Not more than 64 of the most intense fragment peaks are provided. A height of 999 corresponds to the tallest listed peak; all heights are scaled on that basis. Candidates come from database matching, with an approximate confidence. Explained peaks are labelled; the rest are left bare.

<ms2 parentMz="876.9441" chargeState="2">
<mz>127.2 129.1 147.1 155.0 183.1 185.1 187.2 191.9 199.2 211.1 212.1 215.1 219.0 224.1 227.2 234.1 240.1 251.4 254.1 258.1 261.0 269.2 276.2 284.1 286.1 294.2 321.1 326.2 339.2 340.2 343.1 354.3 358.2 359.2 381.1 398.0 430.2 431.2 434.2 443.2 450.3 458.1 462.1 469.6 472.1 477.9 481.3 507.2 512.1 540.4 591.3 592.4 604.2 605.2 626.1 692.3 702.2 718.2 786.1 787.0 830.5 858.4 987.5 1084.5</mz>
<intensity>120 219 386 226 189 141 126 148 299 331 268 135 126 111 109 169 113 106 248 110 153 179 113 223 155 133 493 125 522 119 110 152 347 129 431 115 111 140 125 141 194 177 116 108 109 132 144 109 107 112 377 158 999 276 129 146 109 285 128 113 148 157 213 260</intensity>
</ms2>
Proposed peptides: no reliable match
Precursor neutral mass: 1751.874 Da

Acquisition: This one is from Mus musculus. The spectra were recorded on Orbitrap Fusion Lumos. Low-resolution MS/MS; allow 0.5 m/z on fragment masses.